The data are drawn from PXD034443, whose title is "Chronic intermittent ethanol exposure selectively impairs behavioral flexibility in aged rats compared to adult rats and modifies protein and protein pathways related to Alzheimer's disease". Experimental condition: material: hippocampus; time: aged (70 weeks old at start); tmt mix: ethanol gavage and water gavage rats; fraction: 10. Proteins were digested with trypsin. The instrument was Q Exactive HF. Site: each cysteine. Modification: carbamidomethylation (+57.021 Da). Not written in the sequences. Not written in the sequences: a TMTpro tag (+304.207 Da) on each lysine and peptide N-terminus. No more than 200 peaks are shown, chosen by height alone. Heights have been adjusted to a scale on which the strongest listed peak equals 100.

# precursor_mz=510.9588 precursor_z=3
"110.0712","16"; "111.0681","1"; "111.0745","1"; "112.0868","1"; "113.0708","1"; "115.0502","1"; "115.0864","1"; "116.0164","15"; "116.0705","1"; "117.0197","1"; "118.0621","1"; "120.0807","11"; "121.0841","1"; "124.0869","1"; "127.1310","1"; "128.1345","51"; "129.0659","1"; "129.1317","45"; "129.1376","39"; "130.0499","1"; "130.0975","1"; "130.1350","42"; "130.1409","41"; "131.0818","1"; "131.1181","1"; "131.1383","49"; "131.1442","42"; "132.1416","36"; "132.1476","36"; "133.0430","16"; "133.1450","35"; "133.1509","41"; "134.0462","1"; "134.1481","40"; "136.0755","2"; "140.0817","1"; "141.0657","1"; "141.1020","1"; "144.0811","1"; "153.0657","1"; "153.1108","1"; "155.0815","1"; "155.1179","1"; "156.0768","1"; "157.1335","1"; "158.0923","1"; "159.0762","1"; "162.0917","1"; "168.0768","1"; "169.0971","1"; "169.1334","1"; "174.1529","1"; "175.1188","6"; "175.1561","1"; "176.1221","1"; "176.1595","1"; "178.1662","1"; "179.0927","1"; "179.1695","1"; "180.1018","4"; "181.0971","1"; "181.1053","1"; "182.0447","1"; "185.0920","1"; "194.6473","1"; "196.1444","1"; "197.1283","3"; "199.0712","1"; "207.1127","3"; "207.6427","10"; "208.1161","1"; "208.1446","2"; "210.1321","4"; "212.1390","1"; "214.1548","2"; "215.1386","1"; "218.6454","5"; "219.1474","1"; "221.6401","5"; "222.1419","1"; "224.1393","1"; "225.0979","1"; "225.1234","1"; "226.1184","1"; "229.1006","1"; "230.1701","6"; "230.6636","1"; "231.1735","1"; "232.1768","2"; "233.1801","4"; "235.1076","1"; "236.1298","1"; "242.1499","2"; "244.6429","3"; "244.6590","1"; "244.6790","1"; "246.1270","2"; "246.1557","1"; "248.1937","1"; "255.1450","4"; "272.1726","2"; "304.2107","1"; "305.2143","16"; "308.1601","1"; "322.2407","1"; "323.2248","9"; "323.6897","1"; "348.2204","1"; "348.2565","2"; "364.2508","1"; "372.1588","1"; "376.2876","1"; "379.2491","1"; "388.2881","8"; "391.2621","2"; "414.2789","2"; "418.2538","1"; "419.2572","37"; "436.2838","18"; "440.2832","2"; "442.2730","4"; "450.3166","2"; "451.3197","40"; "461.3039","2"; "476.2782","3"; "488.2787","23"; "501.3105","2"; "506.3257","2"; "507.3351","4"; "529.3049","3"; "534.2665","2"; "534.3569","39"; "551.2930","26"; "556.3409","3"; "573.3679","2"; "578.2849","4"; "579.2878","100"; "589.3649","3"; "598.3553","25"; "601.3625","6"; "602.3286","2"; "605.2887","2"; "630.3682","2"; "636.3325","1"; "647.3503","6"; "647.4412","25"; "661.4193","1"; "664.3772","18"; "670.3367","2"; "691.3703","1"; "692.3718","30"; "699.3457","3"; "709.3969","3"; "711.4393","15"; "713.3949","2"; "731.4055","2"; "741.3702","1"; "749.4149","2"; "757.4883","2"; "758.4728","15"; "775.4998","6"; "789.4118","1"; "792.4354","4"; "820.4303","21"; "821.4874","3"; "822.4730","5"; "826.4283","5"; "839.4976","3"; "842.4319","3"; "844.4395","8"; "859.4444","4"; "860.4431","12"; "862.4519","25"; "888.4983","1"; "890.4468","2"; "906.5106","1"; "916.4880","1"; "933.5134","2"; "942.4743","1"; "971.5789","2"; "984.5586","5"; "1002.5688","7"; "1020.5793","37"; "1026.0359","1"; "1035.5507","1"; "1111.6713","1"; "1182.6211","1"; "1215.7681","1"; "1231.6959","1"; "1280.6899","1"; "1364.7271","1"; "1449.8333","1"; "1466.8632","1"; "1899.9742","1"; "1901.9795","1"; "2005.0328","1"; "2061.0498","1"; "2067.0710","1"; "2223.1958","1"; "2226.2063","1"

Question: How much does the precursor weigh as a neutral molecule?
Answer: The neutral mass is 1529.855 Da, from (m/z − 1.00728) × 3.

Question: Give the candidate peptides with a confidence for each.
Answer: NCIQLM[Oxidation]K
ID confidence: firm, 99%

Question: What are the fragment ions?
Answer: 579.2878 b2 | 128.1345 reporter ion | 131.1383 reporter ion | 129.1317 reporter ion | 130.1350 reporter ion | 131.1442 reporter ion | 130.1409 reporter ion | 133.1509 reporter ion | 451.3197 y1 | 134.1481 reporter ion | 534.3569 y2-CH4SO | 129.1376 reporter ion | 419.2572 b1 | 132.1416 reporter ion | 132.1476 reporter ion | 133.1450 reporter ion | 692.3718 b3 | 551.2930 a2 | 598.3553 y2 | 647.4412 y3-CH4SO | 820.4303 b4 | 664.3772 a3 | 305.2143 whole tag | 133.0430 imm(C(cam)) | 711.4393 y3 | 775.4998 y4-CH4SO | 822.4730 y4-NH3 | 792.4354 a4 | 821.4874 y4-H2O | 839.4976 y4 | 242.1499 internal IQ | 391.2621 a1 | 933.5134 b5 | 214.1548 internal IQ-CO | 916.4880 b5-NH3 | 127.1310 reporter ion | 134.0462 imm(C(cam)) isotope

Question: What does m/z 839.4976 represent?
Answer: Ion y4 is the peak at m/z 839.4976: the last 4 residues (QLMK), charge 1+.

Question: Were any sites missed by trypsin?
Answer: No missed cleavages.

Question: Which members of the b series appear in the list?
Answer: b1, b2, b3, b4 and b5.

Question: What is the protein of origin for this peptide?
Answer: Tripeptidyl-peptidase 2 (Tpp2, Q64560), residues 1217 to 1223.